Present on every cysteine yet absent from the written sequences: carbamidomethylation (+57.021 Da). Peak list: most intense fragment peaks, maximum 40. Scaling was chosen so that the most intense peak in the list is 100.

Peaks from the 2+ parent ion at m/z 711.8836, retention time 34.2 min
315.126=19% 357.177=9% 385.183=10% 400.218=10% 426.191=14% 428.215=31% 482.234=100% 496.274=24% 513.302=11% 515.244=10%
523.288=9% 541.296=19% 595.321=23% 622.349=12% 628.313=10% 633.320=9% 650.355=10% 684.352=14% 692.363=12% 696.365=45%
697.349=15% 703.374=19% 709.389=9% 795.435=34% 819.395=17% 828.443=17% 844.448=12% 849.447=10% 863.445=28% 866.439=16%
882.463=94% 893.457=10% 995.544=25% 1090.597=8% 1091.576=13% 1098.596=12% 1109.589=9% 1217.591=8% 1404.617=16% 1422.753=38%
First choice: LAENLSVTLPAASH (0.99)
Chemical formula: C62H103N17O21
Protein match: Beta-galactosidase (lacZ, P00722)
Protein positions: 723-736
Organism: Escherichia coli
Cleavage: one end was not made by the enzyme
Order not fixed by the main ion series: L1-E3, A11-H14
Assigned peaks:
y4+ 385.183
y5+ +P 482.234
y6+ +L 595.321
y7+ +T 696.365
y8+ +V 795.435
y9+ +S 882.463
y10+ +L 995.544
y11+ +N 1109.589
b4+ 428.215
b5+ +L 541.296
b8+ +SVT 828.443
y11-H2O+ 1091.576
b5-H2O+ 523.288
b7-H2O+ 709.389
a4+ 400.218
a5+ 513.302
prec-NH3++ 703.374
prec+ 1422.753
int AEN 315.126
int ENL 357.177

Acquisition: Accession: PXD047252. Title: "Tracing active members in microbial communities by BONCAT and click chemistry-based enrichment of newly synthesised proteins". The study covers Saccharomyces cerevisiae and Escherichia coli str. K-12 substr. W3110. Recorded for this sample: extract: newly synthesised protein eluate (amino acid-blocked streptavidin beads). Digestion was done with trypsin. Instrument | Bruker Daltonics timsTOF series.